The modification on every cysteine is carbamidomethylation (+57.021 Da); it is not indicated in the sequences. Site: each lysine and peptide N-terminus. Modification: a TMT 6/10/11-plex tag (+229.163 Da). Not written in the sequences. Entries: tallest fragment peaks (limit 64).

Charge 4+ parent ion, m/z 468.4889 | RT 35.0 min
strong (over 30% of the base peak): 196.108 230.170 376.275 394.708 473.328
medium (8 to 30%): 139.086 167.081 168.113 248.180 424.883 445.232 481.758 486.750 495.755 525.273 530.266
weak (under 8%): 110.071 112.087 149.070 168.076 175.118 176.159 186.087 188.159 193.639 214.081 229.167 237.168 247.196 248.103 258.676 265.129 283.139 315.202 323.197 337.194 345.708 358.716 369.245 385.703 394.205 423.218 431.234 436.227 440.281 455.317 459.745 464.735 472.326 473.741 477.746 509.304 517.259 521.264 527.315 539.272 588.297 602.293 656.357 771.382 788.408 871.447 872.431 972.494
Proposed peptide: RASEDTTSGS(ph)PPK
Probability correct: 45%
Could also be: RASEDTT(ph)SGSPPK 25%; RASEDTTS(ph)GSPPK 20%; RASEDT(ph)TSGSPPK 10%
From protein: Apoptosis inhibitor 5 (API5, Q9BZZ5)
Position in protein: 455-467
Protein's organism: Homo sapiens
Marked peaks (best match): 473.328: y2; 394.708: b5²⁺; 376.275: y1; 230.170: cleaved tag; 486.750: b7-H2O²⁺; 445.232: b6²⁺; 495.755: b7²⁺; 530.266: b8-H2O²⁺; 337.194: b4²⁺; 436.227: b6-H2O²⁺; 788.408: b5; 539.272: b8²⁺; 527.315: b3-NH3; 771.382: b5-NH3; 656.357: b4-NH3; 440.281: b2-NH3; 237.168: y2²⁺; 385.703: b5-H2O²⁺; 193.639: b1²⁺; 602.293: b10-H3PO4²⁺; 112.087: imm(R-NH3); 972.494: b7-H2O; 872.431: b6-NH3; 871.447: b6-H2O; 455.317: y2-H2O

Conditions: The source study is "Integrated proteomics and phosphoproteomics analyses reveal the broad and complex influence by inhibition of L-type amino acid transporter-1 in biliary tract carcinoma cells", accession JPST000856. In terms of species, the sample is from Homo sapiens. Recorded for this sample: strain: KKU-213; material: biliary tract cancer cells; extract: IMAC phosphopeptide enrichment. The protease here was trypsin. For these measurements the instrument was Q Exactive.